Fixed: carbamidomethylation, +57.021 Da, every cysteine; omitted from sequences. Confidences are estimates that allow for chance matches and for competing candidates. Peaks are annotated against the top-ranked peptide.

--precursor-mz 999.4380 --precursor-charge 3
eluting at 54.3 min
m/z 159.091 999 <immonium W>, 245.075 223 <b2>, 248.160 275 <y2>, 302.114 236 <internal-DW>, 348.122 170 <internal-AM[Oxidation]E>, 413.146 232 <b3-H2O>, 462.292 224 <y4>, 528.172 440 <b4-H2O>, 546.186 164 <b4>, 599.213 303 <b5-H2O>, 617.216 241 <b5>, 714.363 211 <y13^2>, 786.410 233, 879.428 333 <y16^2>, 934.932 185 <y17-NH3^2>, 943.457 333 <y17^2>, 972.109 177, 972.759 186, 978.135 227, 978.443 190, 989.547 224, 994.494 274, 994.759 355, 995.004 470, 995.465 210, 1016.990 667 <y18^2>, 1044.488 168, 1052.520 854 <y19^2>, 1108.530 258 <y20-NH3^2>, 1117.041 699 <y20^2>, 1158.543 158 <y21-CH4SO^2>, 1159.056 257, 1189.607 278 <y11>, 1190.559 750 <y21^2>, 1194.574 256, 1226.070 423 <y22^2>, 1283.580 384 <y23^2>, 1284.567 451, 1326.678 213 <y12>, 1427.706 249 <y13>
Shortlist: {"EDWDAM[Oxidation]EAFQCAVTHAEGNQEVTITK": "confident, 99%"}
Precursor error: -1.4 ppm | Intensity explained: 72% | Bond coverage: 14 of 25

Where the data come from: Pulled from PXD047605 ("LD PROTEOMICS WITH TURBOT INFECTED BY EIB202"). The sample originates from Scophthalmus maximus. Recorded for this sample: material: liver lipid droplets; time: 48 hours post-injection; treatment: PBS injection (control). The digesting enzyme was trypsin. Fragmentation by HCD; spectra measured on Q Exactive HF.